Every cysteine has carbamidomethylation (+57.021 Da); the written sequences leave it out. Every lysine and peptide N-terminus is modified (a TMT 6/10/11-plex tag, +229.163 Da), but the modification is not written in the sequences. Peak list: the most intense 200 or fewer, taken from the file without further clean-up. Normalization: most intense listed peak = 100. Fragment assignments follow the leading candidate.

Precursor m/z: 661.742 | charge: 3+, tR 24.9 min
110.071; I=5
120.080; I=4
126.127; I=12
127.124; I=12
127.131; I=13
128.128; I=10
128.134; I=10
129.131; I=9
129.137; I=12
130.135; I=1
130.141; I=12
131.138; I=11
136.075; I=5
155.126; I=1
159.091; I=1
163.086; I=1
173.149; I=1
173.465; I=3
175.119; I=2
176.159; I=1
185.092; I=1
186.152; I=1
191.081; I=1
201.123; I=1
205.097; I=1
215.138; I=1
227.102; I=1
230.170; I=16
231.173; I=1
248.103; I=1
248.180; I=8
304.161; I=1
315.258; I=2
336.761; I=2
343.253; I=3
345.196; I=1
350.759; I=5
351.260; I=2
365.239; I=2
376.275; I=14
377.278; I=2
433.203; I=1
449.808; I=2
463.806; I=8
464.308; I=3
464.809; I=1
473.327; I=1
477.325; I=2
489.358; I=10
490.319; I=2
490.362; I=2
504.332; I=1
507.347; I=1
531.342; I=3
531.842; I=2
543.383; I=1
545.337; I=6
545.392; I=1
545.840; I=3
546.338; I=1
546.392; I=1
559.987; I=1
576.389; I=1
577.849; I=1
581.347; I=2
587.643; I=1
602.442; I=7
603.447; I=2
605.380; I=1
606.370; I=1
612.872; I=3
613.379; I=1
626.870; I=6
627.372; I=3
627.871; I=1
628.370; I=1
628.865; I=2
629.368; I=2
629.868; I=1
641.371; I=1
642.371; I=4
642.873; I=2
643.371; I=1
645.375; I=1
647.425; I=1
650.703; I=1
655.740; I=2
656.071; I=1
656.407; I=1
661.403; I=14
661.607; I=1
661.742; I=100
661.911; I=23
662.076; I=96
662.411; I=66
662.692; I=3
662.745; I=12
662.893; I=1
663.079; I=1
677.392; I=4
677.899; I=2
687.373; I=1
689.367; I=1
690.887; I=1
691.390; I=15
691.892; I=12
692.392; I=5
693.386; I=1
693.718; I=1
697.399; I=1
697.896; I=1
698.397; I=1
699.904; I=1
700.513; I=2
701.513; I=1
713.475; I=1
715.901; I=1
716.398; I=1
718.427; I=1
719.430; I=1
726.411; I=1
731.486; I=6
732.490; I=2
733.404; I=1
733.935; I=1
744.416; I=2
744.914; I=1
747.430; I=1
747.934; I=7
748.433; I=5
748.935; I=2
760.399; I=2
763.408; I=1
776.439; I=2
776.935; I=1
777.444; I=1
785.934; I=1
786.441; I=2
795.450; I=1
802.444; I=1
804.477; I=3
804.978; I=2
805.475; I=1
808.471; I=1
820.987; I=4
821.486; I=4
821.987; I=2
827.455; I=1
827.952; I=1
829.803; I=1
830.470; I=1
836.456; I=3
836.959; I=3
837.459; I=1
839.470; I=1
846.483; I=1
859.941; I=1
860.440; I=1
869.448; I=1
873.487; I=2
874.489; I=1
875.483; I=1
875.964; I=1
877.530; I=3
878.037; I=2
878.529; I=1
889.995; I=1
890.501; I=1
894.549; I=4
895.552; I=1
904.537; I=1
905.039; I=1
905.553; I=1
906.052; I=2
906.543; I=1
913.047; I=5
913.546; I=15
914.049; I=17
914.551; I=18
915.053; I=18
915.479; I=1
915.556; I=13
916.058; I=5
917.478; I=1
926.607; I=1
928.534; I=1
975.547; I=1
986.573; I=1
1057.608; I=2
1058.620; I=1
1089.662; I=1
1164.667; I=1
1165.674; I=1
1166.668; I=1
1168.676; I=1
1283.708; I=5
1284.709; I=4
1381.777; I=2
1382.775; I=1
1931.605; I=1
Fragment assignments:
- y1, 376.275
- y2, 489.358
- y3, 602.442
- y4, 731.486
- y5, 894.549
- y6, 1057.608
- y8, 1283.708
- y9^2+, 820.987
- b1, 343.253
- b2, 700.513
- b2^2+, 350.759
- b4, 926.607
- b4^2+, 463.806
- b5, 1089.662
- b5^2+, 545.337
- b6^2+, 626.870
- b7, 1381.777
- b7^2+, 691.390
- b8^2+, 747.934
- b9^2+, 804.477
- y4-H2O, 713.475
- y5-NH3, 877.530
- a1, 315.258
- precursor-H2O^3+, 655.740
- precursor^3+, 661.742
- int(PE), 227.102
- imm. Y, 136.075
- whole tag, 230.170
- reporter ion, 126.127
- reporter ion, 127.124
- reporter ion, 127.131
- reporter ion, 128.128
- reporter ion, 128.134
- reporter ion, 129.131
- reporter ion, 129.137
- reporter ion, 130.135
- reporter ion, 130.141
- reporter ion, 131.138
- whole tag isotope, 231.173
- b2^2+ isotope, 351.260
- y1 isotope, 377.278
- b4^2+ isotope, 464.308
- b4^2+ 2nd isotope, 464.809
- y2 isotope, 490.362
- b5^2+ isotope, 545.840
- b5^2+ 2nd isotope, 546.338
- y3 isotope, 603.447
- b6^2+ isotope, 627.372
- b6^2+ 2nd isotope, 627.871
- b6^2+ 3rd isotope, 628.370
- precursor-H2O^3+ isotope, 656.071
- precursor-H2O^3+ 2nd isotope, 656.407
- precursor^3+ isotope, 662.076
- precursor^3+ 2nd isotope, 662.411
- precursor^3+ 3rd isotope, 662.745
- b7^2+ isotope, 691.892
- b7^2+ 2nd isotope, 692.392
- b2 isotope, 701.513
- y4 isotope, 732.490
- b8^2+ isotope, 748.433
- b8^2+ 2nd isotope, 748.935
- b9^2+ isotope, 804.978
- b9^2+ 2nd isotope, 805.475
- y9^2+ isotope, 821.486
- y9^2+ 2nd isotope, 821.987
- y5-NH3 isotope, 878.529
- y5 isotope, 895.552
- y6 isotope, 1058.620
- y8 isotope, 1284.709
- b7 isotope, 1382.775
Match: IKPEYYEIIK
Posterior probability: 99%
Molecular formula: C87[13C]12H158N15[15N]3O23
Calculated mass: 1982.2061 Da
Share of listed intensity explained: 66%
Cleavages seen: 8 of 9
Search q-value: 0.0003
Source protein: Squalene synthase (CTHT_0047830, G0SAU6)
Residues the ladder does not order: P3-E4

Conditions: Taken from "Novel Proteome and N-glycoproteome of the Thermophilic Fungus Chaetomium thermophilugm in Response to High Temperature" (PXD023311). Material from Thermochaetoides thermophila was analysed. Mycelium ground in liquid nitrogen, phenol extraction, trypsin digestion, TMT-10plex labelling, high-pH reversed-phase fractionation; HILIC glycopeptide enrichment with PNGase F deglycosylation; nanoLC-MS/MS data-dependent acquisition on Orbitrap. Sample conditions: strain: CGMCC 3.17990; material: mycelium; medium: CCM medium; time: 3 days growth; temperature: 30, 50 and 55 °C mixed in one TMT set; fraction: 13. The digestion used trypsin. Peptides were fragmented with HCD and the spectra were recorded on Q Exactive Plus.